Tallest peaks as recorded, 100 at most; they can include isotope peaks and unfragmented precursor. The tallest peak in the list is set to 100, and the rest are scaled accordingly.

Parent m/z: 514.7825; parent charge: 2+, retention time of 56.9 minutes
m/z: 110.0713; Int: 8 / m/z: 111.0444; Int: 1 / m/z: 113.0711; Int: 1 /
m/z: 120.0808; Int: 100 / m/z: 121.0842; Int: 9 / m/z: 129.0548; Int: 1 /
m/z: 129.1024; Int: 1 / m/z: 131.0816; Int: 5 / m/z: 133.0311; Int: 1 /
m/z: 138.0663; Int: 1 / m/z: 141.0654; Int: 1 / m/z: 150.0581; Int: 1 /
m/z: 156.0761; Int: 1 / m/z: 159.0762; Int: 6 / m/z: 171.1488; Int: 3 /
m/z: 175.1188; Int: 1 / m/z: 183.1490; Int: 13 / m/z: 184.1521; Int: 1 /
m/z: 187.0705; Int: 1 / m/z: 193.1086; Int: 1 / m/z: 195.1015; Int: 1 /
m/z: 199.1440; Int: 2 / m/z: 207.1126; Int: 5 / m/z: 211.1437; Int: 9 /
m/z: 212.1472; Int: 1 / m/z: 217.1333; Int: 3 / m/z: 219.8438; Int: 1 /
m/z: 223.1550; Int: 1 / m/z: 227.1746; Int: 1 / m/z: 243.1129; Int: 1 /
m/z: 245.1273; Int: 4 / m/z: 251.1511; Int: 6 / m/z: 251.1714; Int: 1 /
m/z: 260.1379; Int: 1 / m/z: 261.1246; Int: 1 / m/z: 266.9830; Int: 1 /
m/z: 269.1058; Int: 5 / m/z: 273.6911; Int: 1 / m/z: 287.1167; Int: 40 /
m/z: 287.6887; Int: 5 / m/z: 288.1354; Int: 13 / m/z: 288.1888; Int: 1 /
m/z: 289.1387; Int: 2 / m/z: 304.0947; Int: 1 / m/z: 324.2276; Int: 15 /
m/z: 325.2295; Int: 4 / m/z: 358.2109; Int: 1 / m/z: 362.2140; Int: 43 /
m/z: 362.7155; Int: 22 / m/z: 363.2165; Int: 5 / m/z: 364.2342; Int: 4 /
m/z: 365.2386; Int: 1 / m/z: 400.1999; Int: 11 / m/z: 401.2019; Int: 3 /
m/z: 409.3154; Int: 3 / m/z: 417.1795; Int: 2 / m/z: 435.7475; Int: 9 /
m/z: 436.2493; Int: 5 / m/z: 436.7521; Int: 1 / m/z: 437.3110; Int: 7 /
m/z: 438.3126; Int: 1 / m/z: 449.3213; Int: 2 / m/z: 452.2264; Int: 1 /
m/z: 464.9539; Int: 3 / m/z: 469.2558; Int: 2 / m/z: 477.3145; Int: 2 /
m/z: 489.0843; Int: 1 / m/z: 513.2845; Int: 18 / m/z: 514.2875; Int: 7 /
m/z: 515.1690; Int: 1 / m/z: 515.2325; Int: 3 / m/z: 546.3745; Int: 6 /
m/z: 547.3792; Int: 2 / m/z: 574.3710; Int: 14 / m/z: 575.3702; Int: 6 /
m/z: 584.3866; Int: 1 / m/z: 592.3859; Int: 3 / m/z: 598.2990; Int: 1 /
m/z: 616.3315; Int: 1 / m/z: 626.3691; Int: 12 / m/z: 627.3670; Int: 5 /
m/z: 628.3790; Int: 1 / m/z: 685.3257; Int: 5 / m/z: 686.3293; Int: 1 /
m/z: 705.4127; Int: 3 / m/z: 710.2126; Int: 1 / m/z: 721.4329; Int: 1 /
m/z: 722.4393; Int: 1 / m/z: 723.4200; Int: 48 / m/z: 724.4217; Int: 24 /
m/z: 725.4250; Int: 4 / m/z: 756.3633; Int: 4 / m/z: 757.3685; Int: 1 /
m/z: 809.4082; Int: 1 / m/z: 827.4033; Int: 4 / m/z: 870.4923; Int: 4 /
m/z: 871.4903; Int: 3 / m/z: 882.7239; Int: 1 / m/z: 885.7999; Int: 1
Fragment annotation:
m/z 120.08: F immonium
m/z 723.42: y6
m/z 362.21: y6^2
m/z 287.12: y2
m/z 724.42: y6 13C
m/z 362.72: y6^2 13C
m/z 324.23: int. PIL
m/z 574.37: int. PILLH
m/z 288.14: b3-H2O
m/z 183.15: int. PI-CO
m/z 626.37: y5
m/z 400.20: y3
m/z 211.14: int. PI
m/z 435.75: y7^2
m/z 121.08: F immonium 13C
m/z 110.07: H immonium
m/z 437.31: int. PILL
m/z 575.37: int. PILLH 13C
m/z 251.15: int. LH
m/z 159.08: b2
m/z 363.22: y6^2 13C2
m/z 436.25: y7^2 13C
m/z 269.11: y2-H2O
m/z 627.37: y5 13C
m/z 131.08: a2
m/z 364.23: int. LLH
m/z 870.49: y7
m/z 725.43: y6 13C2
m/z 245.13: int. FP
m/z 325.23: int. PIL 13C
m/z 217.13: int. FP-CO
m/z 401.20: y3 13C
m/z 871.49: y7 13C
m/z 289.14: b3-H2O 13C
m/z 477.31: int. ILLH
m/z 150.06: y1
m/z 438.31: int. PILL 13C
m/z 141.07: b2-H2O
m/z 436.75: y7^2 13C2
m/z 223.16: int. LH-CO
m/z 358.21: int. FPI
m/z 212.15: int. PI 13C
m/z 365.24: int. LLH 13C
m/z 184.15: int. PI-CO 13C
m/z 227.17: int. IL
Likeliest peptide: ASFPILLHM
Confidence: near certain, 99%
Close rivals: none found
Mods: none
Calculated monoisotopic mass: 1027.5525 Da
Bond coverage: 6 of 8
Order not fixed by the main ion series: A1-S2

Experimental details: The sample analysed here came from Homo sapiens. The method of fragmentation was HCD.